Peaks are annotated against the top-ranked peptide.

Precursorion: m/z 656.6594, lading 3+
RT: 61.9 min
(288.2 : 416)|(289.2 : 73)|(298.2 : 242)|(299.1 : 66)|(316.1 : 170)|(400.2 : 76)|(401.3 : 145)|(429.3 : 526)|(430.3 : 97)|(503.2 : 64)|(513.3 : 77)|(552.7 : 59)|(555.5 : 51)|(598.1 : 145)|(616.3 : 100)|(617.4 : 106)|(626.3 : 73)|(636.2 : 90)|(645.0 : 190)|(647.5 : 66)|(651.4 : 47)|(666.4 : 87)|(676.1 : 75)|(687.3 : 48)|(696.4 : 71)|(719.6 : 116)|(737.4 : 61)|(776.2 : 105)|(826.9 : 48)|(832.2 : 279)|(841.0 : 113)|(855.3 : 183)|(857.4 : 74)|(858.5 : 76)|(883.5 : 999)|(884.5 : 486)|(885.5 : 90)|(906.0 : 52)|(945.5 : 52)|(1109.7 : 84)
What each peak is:
288.2  y2
651.4  y5
552.7  y9(2+)
626.3  y10(2+)
676.1  y11(2+)
719.6  y12(2+)
776.2  y13(2+)
855.3  y15(2+)
841.0  b16(2+)
400.2  b5-18
513.3  b6-18
Possible sequences:
1. TGTGTLSVFGHQMTFDLR (99%)
Precursor error: -0.4 ppm | Share of listed intensity explained: 22% | Bond coverage: 8 of 17 | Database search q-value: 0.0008 | Protein match: Thymidylate synthase (thyA, U1GCM2) | Location: 22-39 | Neutral mass: 1966.956 Da | Residues whose order the peaks leave open: T1-T3, G4-T5, G10-M13, T14-D16, L17-R18

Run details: organism=Cutibacterium granulosum DSM 20700. Digestion: trypsin. Instrument used: Orbitrap Fusion Lumos. Fragmentation used: CID. The fragment scans are low resolution (about ±0.5 m/z).